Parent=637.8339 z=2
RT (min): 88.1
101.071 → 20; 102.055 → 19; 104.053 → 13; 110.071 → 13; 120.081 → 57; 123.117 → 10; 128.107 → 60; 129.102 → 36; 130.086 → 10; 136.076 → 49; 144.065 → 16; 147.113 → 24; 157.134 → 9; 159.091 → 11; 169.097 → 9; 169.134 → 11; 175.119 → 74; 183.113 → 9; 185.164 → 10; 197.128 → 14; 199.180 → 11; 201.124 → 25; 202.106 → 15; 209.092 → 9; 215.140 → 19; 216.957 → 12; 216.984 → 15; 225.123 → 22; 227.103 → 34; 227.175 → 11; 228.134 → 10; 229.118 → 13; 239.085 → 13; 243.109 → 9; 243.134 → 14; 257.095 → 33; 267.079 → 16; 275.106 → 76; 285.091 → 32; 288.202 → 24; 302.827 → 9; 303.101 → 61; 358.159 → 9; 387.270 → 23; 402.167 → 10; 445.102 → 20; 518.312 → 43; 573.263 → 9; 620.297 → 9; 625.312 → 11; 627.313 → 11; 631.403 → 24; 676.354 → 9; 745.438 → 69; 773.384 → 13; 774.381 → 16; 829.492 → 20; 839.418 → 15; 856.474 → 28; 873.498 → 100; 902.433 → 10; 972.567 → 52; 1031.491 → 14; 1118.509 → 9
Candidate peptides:
  (+26.02)-EM(+15.99)VQNLMVLR	90%
Theoretical neutral mass: 1273.6523 Da | Error: +0.8 ppm | Backbone bonds with an ion: 7 of 9 | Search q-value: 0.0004
Assigned peaks: imm(Q) = 101.071; imm(E) = 102.055; imm(M) = 104.053; y1 = 175.119; int. VQ = 228.134; int. QN = 243.109; a2 = 275.106; b2-H2O = 285.091; y2 = 288.202; b2 = 303.101; y3 = 387.270; b3 = 402.167; y4 = 518.312; y6 = 745.438; y7-NH3 = 856.474; y7 = 873.498; y8 = 972.567

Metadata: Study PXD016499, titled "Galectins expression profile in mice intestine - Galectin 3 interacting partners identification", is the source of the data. The origin of the sample is Mus musculus. Sample conditions: strain: C57BL/6; material: jejunum enterocytes. The protease used was trypsin. Fragmented using HCD.